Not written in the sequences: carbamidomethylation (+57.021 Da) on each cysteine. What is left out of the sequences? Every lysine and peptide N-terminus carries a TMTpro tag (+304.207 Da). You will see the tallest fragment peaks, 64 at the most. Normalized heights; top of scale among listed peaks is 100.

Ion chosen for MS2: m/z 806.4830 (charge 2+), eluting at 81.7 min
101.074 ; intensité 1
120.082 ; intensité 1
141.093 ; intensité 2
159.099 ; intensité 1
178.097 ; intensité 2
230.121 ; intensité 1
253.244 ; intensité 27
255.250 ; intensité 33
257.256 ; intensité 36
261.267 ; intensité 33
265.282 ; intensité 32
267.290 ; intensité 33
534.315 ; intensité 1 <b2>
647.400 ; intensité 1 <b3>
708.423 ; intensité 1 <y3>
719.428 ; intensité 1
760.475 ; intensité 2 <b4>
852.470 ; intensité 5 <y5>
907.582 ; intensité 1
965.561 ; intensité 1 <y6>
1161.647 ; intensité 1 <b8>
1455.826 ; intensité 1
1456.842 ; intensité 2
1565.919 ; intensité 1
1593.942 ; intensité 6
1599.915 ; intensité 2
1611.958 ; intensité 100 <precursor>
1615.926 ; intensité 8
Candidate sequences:
* TQLLGSQEK	probable, 90%
Molecular formula: C58[13C]14H124N14[15N]4O22
Calculated monoisotopic mass: 1610.9489 Da
Precursor mass error: +1.6 ppm
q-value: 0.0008
Observed mass: 1610.951 Da

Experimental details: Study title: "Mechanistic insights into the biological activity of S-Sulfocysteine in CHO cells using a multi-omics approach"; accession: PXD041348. Derived from Cricetulus griseus. Sample conditions: run type: fraction series; strain: CHO-K1 GS; material: cells; extract: tryptic peptides, high pH reversed-phase fraction; fraction: fraction 3. Digestion protease: trypsin. Tandem mass spectra were obtained on timsTOF Pro.